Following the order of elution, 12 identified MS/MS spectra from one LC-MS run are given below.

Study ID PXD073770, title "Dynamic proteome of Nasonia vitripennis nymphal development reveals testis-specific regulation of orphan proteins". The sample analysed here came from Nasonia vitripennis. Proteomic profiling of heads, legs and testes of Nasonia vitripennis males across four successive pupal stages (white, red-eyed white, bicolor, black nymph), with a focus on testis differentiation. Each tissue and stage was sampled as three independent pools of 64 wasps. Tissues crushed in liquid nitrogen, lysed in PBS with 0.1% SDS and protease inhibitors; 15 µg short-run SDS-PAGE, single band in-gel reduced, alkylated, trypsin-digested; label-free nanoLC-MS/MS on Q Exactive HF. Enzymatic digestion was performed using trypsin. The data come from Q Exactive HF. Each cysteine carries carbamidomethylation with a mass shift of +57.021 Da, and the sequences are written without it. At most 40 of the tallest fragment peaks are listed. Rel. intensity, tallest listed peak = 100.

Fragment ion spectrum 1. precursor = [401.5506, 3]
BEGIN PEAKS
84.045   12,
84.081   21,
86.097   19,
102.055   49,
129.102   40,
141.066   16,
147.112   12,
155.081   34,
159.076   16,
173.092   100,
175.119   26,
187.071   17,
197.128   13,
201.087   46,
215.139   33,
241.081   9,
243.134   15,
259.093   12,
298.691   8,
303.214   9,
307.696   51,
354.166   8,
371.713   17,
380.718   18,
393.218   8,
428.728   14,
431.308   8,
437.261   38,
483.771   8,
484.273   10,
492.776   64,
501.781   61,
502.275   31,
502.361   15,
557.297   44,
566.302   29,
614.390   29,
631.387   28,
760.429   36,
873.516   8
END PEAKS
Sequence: AEELEEAKRK 0.99
Fragment matches: 84.045 = E-H2O immonium, 84.081 = K-NH3 immonium, 86.097 = L/I immonium, 102.055 = E immonium, 129.102 = y1-H2O, 147.112 = y1, 173.092 = a2, 201.087 = b2, 215.139 = internal-EL-CO, 241.081 = internal-EE-H2O, 243.134 = internal-EL, 259.093 = internal-EE, 303.214 = y2, 371.713 = y6-H2O 2+, 380.718 = y6 2+, 431.308 = y3, 437.261 = y7 2+, 492.776 = y8-H2O 2+, 501.781 = y8 2+, 557.297 = y9-H2O 2+, 566.302 = y9 2+, 631.387 = y5, 760.429 = y6, 873.516 = y7

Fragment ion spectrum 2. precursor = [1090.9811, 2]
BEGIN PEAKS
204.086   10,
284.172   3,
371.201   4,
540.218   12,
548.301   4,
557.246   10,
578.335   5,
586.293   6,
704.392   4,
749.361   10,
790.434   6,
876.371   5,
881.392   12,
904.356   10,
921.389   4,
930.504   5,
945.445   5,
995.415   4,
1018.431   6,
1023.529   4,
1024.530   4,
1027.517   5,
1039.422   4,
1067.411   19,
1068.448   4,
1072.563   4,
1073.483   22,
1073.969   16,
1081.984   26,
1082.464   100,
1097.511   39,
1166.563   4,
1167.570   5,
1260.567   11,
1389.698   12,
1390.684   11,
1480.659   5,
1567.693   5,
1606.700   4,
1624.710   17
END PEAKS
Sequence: QGAYHGSGYYPGGHYSQSHK 0.99
Fragment matches: 284.172 = y2, 371.201 = y3, 540.218 = b5-NH3, 557.246 = b5, 586.293 = y5, 749.361 = y6, 881.392 = y16 2+, 904.356 = b9-NH3, 921.389 = b9, 1018.431 = y19-NH3 2+, 1067.411 = b10-NH3, 1081.984 = parent-H2O 2+, 1082.464 = parent-NH3 2+, 1097.511 = y10, 1260.567 = y11, 1480.659 = y13, 1567.693 = y14, 1606.700 = y15-H2O, 1624.710 = y15

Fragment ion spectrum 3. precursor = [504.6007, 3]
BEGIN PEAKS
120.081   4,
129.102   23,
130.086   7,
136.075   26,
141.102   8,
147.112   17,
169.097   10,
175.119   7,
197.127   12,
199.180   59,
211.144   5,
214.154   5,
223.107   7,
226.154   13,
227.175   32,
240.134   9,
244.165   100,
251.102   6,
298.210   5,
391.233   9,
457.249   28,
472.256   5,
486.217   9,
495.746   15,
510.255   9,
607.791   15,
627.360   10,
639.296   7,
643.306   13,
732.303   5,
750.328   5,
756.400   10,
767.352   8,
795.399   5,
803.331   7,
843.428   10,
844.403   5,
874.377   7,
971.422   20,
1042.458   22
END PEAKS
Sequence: IIAPAACDKVGGDPK 0.90
Fragment matches: 129.102 = y1-H2O, 130.086 = y1-NH3, 141.102 = internal-AP-CO, 147.112 = y1, 169.097 = internal-AP, 199.180 = a2, 226.154 = y2-H2O, 227.175 = b2, 240.134 = internal-APA, 244.165 = y2, 298.210 = b3, 607.791 = y12 2+, 643.306 = y13 2+

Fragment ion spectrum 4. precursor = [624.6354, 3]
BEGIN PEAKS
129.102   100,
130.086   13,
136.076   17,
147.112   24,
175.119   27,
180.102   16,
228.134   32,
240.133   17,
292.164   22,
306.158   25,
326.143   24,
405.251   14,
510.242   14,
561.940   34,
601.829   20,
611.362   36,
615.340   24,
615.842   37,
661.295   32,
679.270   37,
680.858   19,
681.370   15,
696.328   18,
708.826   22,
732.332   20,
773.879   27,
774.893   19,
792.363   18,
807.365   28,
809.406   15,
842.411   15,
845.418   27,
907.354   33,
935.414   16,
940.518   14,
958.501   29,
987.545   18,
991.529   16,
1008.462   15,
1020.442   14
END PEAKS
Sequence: STHLQELQQKEDEMR 0.99
Fragment matches: 175.119 = y1, 306.158 = y2, 326.143 = b3, 561.940 = y13 3+, 679.270 = y5, 696.328 = b6, 708.826 = y11-NH3 2+, 773.879 = y12 2+, 807.365 = y6, 809.406 = b7, 842.411 = y13 2+, 935.414 = y7
Looks chimeric with: YKIIAPAACDK [z=2] - 147.112 = y1, 292.164 = b2, 405.251 = b3, 661.295 = y6, 732.332 = y7, 845.418 = y8, 958.501 = y9

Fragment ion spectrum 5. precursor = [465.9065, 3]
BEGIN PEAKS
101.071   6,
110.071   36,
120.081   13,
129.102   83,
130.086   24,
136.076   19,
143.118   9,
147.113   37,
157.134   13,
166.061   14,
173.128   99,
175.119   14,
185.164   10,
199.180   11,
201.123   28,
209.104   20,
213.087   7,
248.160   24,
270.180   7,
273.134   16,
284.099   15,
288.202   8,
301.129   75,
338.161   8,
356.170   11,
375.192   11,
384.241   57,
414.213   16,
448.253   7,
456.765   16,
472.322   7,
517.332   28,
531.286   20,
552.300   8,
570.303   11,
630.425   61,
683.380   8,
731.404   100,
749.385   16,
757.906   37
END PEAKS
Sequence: HAFYKPDGSFVK 0.90
Fragment matches: 110.071 = H immonium, 120.081 = F immonium, 129.102 = y1-H2O, 130.086 = y1-NH3, 136.076 = Y immonium, 147.113 = y1, 209.104 = b2, 338.161 = b3-H2O, 356.170 = b3, 375.192 = y7 2+, 749.385 = y7

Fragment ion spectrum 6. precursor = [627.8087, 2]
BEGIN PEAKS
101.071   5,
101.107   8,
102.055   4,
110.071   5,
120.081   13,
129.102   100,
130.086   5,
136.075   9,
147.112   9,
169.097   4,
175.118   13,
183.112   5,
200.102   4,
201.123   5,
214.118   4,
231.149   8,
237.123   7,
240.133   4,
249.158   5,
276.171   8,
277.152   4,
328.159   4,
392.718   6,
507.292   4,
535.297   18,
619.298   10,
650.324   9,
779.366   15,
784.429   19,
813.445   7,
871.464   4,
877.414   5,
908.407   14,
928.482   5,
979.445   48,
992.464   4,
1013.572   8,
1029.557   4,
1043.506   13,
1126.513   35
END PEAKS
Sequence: KFAEEDAAFAR 0.99
Fragment matches: 101.107 = a1, 102.055 = E immonium, 120.081 = F immonium, 175.118 = y1, 276.171 = b2, 535.297 = y5, 619.298 = parent-NH3 2+, 650.324 = y6, 779.366 = y7, 908.407 = y8, 979.445 = y9, 1126.513 = y10

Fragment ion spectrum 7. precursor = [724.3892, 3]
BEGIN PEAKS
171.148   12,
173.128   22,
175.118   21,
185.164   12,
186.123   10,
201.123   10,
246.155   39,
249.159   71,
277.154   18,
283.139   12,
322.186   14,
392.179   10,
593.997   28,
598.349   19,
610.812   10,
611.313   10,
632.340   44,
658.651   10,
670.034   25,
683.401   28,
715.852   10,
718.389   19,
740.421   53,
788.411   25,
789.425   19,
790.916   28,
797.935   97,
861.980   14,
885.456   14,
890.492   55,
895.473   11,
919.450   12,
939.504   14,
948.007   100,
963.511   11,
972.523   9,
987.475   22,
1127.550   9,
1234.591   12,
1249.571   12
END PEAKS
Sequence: YLDGKDNGIAVLGLNRPEAR 0.90
Fragment matches: 175.118 = y1, 186.123 = internal-GK, 246.155 = y2, 249.159 = a2, 277.154 = b2, 392.179 = b3, 593.997 = y17 3+, 598.349 = y11 2+, 632.340 = y18 3+, 670.034 = y19 3+, 683.401 = y13 2+, 718.389 = parent-H2O 3+, 740.421 = y14 2+, 789.425 = y15-NH3 2+, 797.935 = y15 2+, 861.980 = y16 2+, 890.492 = y17 2+, 895.473 = y8-NH3, 948.007 = y18 2+, 963.511 = b18 2+

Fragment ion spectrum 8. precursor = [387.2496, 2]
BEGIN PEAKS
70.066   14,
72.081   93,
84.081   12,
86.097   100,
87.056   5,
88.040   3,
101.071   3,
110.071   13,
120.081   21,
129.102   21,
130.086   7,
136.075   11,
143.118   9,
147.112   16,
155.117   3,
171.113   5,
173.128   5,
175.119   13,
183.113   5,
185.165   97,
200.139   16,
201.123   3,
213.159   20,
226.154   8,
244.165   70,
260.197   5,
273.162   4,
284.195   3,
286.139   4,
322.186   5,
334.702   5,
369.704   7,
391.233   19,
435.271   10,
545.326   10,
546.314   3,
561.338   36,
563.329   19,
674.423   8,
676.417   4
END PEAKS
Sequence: VLGIFPK 0.99
Fragment matches: 70.066 = P immonium, 72.081 = V immonium, 84.081 = K-NH3 immonium, 86.097 = L/I immonium, 120.081 = F immonium, 129.102 = y1-H2O, 130.086 = y1-NH3, 143.118 = internal-LG-CO, 147.112 = y1, 171.113 = internal-LG, 185.165 = a2, 213.159 = b2, 226.154 = y2-H2O, 244.165 = y2, 284.195 = internal-LGI, 391.233 = y3, 561.338 = y5, 674.423 = y6

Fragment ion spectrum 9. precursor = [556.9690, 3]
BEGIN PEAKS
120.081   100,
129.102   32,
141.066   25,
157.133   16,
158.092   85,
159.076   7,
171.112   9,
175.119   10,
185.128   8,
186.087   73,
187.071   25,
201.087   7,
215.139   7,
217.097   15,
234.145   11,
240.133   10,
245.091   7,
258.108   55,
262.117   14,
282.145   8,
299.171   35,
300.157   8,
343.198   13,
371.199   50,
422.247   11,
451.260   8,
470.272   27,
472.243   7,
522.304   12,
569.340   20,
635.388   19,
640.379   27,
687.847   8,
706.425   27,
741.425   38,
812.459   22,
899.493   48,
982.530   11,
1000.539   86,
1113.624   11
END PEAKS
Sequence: NAIGEAITSATAVVHSK 0.99
Fragment matches: 129.102 = y1-H2O, 141.066 = internal-SA-H2O, 157.133 = internal-AI-CO, 158.092 = a2, 159.076 = internal-SA, 171.112 = internal-IG, 185.128 = internal-AI, 186.087 = b2, 187.071 = internal-GE, 201.087 = internal-EA, 215.139 = internal-IT, 234.145 = y2, 258.108 = internal-GEA, 282.145 = b3-NH3, 299.171 = b3, 300.157 = internal-IGE, 343.198 = internal-ATAV, 470.272 = y4, 569.340 = y5, 640.379 = y6, 741.425 = y7, 812.459 = y8, 899.493 = y9, 982.530 = y10-H2O, 1000.539 = y10, 1113.624 = y11

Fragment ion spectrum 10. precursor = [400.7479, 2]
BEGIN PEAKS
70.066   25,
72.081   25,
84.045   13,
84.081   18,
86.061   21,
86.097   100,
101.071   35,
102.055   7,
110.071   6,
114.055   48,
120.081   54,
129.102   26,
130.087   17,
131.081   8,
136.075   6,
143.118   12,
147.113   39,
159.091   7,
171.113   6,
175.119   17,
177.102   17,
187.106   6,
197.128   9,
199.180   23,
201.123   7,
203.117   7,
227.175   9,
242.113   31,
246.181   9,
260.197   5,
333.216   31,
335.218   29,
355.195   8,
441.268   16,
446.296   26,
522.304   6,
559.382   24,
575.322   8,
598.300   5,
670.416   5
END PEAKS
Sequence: [Acetyl]-AQLISVK 0.99
Fragment matches: 72.081 = V immonium, 84.045 = Q-NH3 immonium, 84.081 = K-NH3 immonium, 86.061 = a1, 86.097 = L/I immonium, 101.071 = Q immonium, 114.055 = b1, 129.102 = y1-H2O, 130.087 = y1-NH3, 147.113 = y1, 187.106 = internal-SV, 199.180 = internal-LI-CO, 201.123 = internal-IS, 227.175 = internal-LI, 242.113 = b2, 246.181 = y2, 333.216 = y3, 335.218 = y6-H2O 2+, 355.195 = b3, 446.296 = y4, 559.382 = y5, 670.416 = y6-NH3

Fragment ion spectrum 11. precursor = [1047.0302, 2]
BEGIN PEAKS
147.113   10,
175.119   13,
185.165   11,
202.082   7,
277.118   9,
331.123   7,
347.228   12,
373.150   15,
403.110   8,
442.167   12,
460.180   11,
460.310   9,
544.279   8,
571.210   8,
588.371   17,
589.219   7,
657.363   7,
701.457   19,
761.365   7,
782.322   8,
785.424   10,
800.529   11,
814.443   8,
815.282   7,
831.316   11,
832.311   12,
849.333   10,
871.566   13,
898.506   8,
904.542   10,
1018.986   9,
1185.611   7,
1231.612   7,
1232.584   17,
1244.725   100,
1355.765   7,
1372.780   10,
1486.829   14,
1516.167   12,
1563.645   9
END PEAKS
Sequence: EFNSENQPEFAVIQLTVK 0.99
Fragment matches: 147.113 = y1, 202.082 = internal-NS, 277.118 = b2, 331.123 = internal-NSE, 347.228 = y3, 373.150 = b3-H2O, 460.180 = b4-H2O, 460.310 = y4, 544.279 = internal-PEFAV, 588.371 = y5, 589.219 = b5-H2O, 657.363 = internal-PEFAVI, 701.457 = y6, 800.529 = y7, 831.316 = b7-H2O, 832.311 = b7-NH3, 849.333 = b7, 871.566 = y8, 1244.725 = y11, 1355.765 = y12-NH3, 1372.780 = y12, 1486.829 = y13

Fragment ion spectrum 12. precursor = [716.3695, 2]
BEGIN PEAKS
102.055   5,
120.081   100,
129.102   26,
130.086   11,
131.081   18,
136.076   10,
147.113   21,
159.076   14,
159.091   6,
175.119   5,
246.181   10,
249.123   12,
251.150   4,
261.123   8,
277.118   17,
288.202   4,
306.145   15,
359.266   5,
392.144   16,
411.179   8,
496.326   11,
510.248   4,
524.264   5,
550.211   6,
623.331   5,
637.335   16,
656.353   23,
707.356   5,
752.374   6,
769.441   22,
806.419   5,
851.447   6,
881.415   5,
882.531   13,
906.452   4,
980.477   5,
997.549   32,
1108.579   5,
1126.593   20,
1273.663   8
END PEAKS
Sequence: SAFEDLLCHLVK 0.99
Fragment matches: 102.055 = E immonium, 120.081 = F immonium, 129.102 = y1-H2O, 130.086 = y1-NH3, 131.081 = a2, 147.113 = y1, 159.076 = b2, 246.181 = y2, 249.123 = internal-FE-CO, 251.150 = internal-HL, 277.118 = internal-FE, 306.145 = b3, 359.266 = y3, 392.144 = internal-FED, 411.179 = internal-LCH, 496.326 = y4, 510.248 = internal-CHLV, 524.264 = internal-LLCH, 550.211 = b5, 637.335 = y10 2+, 656.353 = y5, 707.356 = parent-H2O 2+, 769.441 = y6, 882.531 = y7, 997.549 = y8, 1108.579 = y9-H2O, 1126.593 = y9, 1273.663 = y10